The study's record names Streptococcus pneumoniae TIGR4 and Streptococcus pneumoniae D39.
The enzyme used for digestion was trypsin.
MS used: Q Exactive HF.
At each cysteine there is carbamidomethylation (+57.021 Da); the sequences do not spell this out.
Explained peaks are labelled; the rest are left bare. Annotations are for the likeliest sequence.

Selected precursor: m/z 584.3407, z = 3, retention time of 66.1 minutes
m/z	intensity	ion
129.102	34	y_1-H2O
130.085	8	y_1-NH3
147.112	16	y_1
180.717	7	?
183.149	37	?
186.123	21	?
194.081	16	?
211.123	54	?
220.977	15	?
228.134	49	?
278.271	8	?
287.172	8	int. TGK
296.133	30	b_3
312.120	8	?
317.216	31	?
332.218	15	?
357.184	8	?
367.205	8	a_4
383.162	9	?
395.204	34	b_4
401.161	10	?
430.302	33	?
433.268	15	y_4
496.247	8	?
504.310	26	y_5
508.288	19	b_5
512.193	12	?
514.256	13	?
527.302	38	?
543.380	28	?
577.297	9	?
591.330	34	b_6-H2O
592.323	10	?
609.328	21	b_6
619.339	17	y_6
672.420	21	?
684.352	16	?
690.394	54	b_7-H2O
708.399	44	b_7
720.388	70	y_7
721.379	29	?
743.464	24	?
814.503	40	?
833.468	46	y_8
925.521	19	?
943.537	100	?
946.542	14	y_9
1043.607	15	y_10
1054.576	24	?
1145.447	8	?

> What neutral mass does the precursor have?
1750.000 Da, where the mass equals 3 times (m/z − 1.00728).

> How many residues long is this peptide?
It contains 17 residues.

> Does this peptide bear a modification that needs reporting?
No, nothing to report.

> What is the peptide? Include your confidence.
1. TGHVITVPLITDATGKK 99%

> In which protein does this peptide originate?
Tyrosine--tRNA ligase (tyrS, Q04I74, Streptococcus pneumoniae), residues 213 to 229.